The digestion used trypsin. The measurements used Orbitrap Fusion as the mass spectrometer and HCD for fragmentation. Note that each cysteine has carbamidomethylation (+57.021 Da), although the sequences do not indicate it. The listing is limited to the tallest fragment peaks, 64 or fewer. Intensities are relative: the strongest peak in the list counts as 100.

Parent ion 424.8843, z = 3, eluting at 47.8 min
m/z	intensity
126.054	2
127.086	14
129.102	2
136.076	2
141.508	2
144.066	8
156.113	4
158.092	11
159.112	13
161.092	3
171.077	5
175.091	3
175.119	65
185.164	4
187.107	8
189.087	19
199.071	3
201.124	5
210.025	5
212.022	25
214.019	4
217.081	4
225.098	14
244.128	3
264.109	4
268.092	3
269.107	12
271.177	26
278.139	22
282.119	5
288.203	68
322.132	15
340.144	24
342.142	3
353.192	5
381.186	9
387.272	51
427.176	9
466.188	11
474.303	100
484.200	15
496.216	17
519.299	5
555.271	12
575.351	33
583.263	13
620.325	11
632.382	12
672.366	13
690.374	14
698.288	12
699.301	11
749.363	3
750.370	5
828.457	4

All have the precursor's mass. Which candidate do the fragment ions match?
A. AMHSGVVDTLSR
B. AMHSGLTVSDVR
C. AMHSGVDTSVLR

C
Ion matches (b and y): 6 for A, 4 for B and 11 for C.

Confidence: firm
What each peak is: 175.119 [y1], 288.203 [y2], 387.272 [y3], 474.303 [y4], 575.351 [y5], 690.374 [y6], 340.144 [b3], 427.176 [b4], 484.200 [b5], 583.263 [b6], 698.288 [b7], 158.092 [y1-17], 271.177 [y2-17], 672.366 [y6-18], 828.457 [y8-18], 322.132 [b3-18], 466.188 [b5-18], 175.091 [a2], 555.271 [a6], 159.112 [int. SV-28], 161.092 [int. TS-28], 171.077 [int. TS-18], 187.107 [int. SV], 189.087 [int. TS], 199.071 [int. DT-18], 217.081 [int. DT], 225.098 [int. HS], 244.128 [int. SGV], 264.109 [int. HSG-18], 269.107 [int. MH], 282.119 [int. HSG], 381.186 [int. HSGV]